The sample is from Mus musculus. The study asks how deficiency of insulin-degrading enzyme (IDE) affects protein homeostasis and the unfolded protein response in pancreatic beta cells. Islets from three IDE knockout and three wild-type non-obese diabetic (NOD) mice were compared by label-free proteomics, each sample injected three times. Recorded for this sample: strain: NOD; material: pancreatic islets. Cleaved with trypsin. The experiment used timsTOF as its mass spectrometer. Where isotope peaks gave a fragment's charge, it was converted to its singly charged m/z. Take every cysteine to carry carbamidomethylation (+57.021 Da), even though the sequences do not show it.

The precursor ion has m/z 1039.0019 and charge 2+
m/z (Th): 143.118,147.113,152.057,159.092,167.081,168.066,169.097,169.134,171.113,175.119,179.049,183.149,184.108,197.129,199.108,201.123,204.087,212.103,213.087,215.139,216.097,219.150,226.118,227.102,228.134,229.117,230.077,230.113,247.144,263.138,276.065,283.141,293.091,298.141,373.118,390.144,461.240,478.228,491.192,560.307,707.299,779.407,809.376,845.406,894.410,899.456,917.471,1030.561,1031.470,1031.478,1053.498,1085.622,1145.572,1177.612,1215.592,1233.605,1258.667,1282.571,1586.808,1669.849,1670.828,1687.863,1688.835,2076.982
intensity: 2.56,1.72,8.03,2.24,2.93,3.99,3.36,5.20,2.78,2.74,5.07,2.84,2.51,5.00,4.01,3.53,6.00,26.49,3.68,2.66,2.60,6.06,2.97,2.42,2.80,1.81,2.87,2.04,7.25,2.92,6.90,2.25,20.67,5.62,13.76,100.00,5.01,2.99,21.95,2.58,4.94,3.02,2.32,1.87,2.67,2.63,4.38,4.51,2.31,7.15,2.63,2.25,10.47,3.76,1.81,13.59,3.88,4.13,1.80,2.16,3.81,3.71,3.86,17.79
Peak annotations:
m/z 179.049: y1
m/z 293.091: y2
m/z 390.144: y3
m/z 491.192: y4
m/z 247.144: b2
m/z 461.240: b4
m/z 560.307: b5
m/z 917.471: b8
m/z 1030.561: b9
m/z 1258.667: b11
m/z 1586.808: b14
m/z 1687.863: b15
m/z 276.065: y2-17
m/z 373.118: y3-17
m/z 899.456: b8-18
m/z 1669.849: b15-18
m/z 1670.828: b15-17
m/z 219.150: a2
m/z 2076.982: prec
m/z 171.113: int(TP-28)
m/z 184.108: int(PN-28)
m/z 199.108: int(TP)
m/z 201.123: int(VT)
m/z 212.103: int(PN)
m/z 228.134: int(NI)
m/z 229.117: int(ID)
m/z 230.077: int(ND)
Best hit: FVVDVDKNIDINDVTPNC (0.99)
Mods: only the fixed ones | Chemical formula: C89H141N23O32S | Theoretical neutral mass: 2075.9834 Da | Mass error: +2.8 ppm | Intensity explained: 66% | Precursor neutral mass: 2075.989 Da | Termini: one end was not made by the enzyme | Order not shown by the fragments: F1-V2, V3-D4, D6-N8, D10-I11, N12-V14